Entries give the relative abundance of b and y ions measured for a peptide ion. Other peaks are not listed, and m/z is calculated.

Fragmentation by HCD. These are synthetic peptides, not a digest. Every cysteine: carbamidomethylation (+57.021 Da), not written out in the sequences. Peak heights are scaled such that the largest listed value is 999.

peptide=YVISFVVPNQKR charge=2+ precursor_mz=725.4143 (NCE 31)
175.119 240 y1
263.139 689 b2
303.214 20 y2
371.222 20 y6++
376.223 90 b3
463.255 70 b4
494.290 50 y8++
537.806 160 y9++
545.315 30 y4
594.348 230 y10++
610.324 60 b5
642.368 999 y5
643.883 30 y11++
709.392 70 b6
741.437 490 y6
840.505 509 y7
987.573 310 y8
1074.605 609 y9
1187.690 310 y10

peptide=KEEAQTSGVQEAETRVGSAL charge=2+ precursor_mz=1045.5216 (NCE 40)
132.102 70 y1
203.139 56 y2
258.145 310 b2
387.187 324 b3
458.225 127 b4
586.283 99 b5
602.362 169 y6
687.331 70 b6
703.410 999 y7
832.452 197 y8
903.489 549 y9
930.453 113 b9
1032.532 380 y10
1160.591 521 y11
1259.659 155 y12
1316.680 394 y13
1403.713 366 y14
1504.760 211 y15

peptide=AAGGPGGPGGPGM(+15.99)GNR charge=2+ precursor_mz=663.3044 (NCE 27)
143.081 20 b2
175.119 40 y1
200.103 10 b3
257.124 80 b4
289.162 10 y2
346.183 80 y3
354.177 20 b5
411.199 80 b6
429.698 110 y9++
458.209 60 y10++
468.220 230 b7
486.719 10 y11++
493.219 10 y4
535.246 999 y12++
550.240 20 y5
563.757 380 y13++
565.273 10 b8
592.267 539 y14++
622.294 80 b9
627.786 80 y15++
647.293 170 y6
679.316 50 b10
704.314 110 y7
761.336 60 y8
858.389 529 y9
915.410 170 y10
972.432 80 y11
980.425 20 b13
1069.484 130 y12
1126.506 10 y13
1151.490 10 b15
1183.527 30 y14

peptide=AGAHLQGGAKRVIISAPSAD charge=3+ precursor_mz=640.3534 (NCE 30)
134.045 120 y1
205.082 220 y2
292.114 30 y3
337.162 80 b4
389.167 410 y4
450.246 80 b5
460.204 40 y5
524.294 10 b11++
573.828 50 b12++
578.305 60 b6
630.370 100 b13++
686.912 140 b14++
730.428 150 b15++
765.947 999 b16++
814.473 20 b17++
857.989 410 b18++
893.508 70 b19++

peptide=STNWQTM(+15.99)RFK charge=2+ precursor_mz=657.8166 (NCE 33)
147.113 228 y1
189.087 471 b2
294.181 128 y2
303.130 557 b3
413.716 71 y6++
450.282 257 y3
489.209 271 b4
506.755 314 y7++
563.777 428 y8++
597.318 243 y4
614.301 128 y9++
698.365 885 y5
826.424 999 y6
1012.503 657 y7
1021.452 100 b8
1126.546 414 y8
1168.520 71 b9

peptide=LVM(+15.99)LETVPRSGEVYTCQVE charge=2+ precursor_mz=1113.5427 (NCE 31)
148.060 140 y1
213.160 210 b2
247.129 60 y2
360.195 999 b3
375.187 110 y3
473.279 200 b4
535.218 150 y4
602.322 170 b5
636.266 60 y5
664.848 30 b12++
703.370 150 b6
714.382 60 b13++
795.913 20 b14++
799.329 40 y6
802.438 60 b7
846.437 40 b15++
933.949 20 y16++
990.482 30 b17++
1040.016 20 b18++
1055.592 40 b9
1142.624 50 b10
1199.645 20 b11
1327.595 30 y11
1328.688 160 b12
1424.647 879 y12
1427.756 230 b13
1523.716 120 y13
1590.820 170 b14
1624.764 160 y14
1691.867 90 b15
1753.806 70 y15
1851.898 20 b16
1866.890 40 y16